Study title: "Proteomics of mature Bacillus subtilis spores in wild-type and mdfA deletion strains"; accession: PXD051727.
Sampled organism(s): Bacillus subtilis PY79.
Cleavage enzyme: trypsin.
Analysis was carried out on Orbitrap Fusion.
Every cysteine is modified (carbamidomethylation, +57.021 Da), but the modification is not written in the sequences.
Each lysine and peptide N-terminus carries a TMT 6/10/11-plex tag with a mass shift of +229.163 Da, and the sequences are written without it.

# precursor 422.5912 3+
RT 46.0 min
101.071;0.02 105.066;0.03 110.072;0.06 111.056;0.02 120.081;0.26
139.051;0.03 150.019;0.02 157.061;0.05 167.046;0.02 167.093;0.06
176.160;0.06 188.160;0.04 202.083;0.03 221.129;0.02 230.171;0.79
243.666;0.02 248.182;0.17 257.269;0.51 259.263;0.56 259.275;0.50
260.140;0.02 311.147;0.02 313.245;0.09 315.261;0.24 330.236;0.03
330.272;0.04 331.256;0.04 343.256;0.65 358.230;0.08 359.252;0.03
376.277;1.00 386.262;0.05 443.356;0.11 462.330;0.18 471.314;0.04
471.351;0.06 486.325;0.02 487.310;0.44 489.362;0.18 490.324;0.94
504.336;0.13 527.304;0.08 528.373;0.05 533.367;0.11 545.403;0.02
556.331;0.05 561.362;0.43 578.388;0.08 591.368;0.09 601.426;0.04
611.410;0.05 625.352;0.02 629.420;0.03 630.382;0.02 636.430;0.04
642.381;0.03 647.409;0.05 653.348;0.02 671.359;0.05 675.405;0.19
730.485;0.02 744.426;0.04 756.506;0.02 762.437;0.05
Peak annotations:
- y1, 376.277
- y2, 504.336
- y3, 591.368
- b1, 343.256
- b2, 490.324
- b3, 561.362
- b4, 675.405
- b5, 762.437
- y1-NH3, 359.252
- y2-H2O, 486.325
- y2-NH3, 487.310
- b5-H2O, 744.426
- a1, 315.261
- a2, 462.330
- a3, 533.367
- a4, 647.409
- internal NS, 202.083
- Imm-Q, 101.071
- Imm-F, 120.081
- cleaved tag, 230.171
Possible sequences:
#1 LFANSQK [99%]
Modified residues: only the fixed ones
Calculated mass: 1264.7545 Da
Mass error: -2.2 ppm
Share of listed intensity explained: 62%
Backbone bonds with an ion: 6 of 6
Protein: Threonine--tRNA ligase 1 (thrS, P18255)
Residues: 255-261
Neutral mass: 1264.752 Da
Residues whose order the peaks leave open: none